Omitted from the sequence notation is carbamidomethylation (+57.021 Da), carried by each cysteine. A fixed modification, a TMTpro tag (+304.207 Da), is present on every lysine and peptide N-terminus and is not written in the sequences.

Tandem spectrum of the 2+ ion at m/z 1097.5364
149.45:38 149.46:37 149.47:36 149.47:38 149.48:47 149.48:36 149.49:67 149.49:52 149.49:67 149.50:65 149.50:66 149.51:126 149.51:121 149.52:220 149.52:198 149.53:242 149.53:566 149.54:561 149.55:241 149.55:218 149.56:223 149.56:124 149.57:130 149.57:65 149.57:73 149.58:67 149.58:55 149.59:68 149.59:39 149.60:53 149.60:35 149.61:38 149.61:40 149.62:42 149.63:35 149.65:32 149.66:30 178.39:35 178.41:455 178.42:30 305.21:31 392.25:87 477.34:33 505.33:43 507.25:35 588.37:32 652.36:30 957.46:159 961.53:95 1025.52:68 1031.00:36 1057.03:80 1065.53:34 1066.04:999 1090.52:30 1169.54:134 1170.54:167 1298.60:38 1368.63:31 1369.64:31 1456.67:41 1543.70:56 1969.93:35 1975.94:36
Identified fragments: 305.21 tag ion; 392.25 b1; 477.34 a2; 505.33 b2; 507.25 y5; 588.37 b3-CH4SO; 652.36 b3; 957.46 y9; 961.53 b7-CH4SO; 1025.52 b7; 1065.53 prec-CH4SO^2; 1169.54 y11; 1170.54 y11 isotope; 1368.63 y13; 1369.64 y13 isotope
Candidate sequences: {"SLM[Oxidation]SSAQPDTSYVASSSR": "80%"}

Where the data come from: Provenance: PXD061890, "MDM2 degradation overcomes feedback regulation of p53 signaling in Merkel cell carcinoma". The sample is from Homo sapiens. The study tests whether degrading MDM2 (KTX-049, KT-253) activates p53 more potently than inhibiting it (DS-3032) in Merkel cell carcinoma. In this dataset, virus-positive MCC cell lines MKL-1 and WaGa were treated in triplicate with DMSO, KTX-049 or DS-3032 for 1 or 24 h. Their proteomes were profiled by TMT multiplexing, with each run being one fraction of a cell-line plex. The peptides result from digestion with trypsin. Measured on Orbitrap Fusion Lumos (HCD).